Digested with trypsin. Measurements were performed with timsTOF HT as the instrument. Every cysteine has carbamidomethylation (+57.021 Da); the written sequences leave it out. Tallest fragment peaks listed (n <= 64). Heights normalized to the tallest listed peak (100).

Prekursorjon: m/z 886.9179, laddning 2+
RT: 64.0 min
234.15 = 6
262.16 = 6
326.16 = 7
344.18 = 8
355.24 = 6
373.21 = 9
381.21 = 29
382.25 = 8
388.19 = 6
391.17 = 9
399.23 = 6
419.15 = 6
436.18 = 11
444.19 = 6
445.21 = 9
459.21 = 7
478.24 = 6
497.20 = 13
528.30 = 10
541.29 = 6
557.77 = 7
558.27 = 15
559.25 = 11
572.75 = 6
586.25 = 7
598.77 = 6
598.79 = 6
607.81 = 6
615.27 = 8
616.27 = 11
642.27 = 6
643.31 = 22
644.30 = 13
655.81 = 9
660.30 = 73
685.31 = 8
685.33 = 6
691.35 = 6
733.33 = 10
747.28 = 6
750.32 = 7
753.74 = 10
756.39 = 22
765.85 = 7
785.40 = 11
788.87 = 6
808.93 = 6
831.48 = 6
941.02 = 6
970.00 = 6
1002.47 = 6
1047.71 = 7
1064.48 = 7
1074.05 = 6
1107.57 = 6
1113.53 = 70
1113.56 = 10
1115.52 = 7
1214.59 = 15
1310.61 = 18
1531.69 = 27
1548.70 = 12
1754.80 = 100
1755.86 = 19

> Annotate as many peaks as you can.
381.21 y3, 643.31 y5, 756.39 y6, 1113.53 y9, 1214.59 y10, 1548.70 y13, 388.19 b3, 445.21 b4, 559.25 b5, 660.30 b6, 598.79 y10-H2O^2, 1310.61 y11-H2O, 655.81 y11-H2O^2, 1531.69 y13-NH3, 765.85 y13-H2O^2, 497.20 int. DFFS, 733.33 int. PEMIDF

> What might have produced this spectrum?
[-17.0265]-QIYGNTPEMIDFFSK
Conf.: confident, 99%

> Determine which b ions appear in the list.
b3, b4, b5 and b6.

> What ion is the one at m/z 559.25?
The peak at m/z 559.25 is the ion b5, which here means the first 5 residues (QIYGN), charge 1+.

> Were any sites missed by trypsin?
No missed cleavages.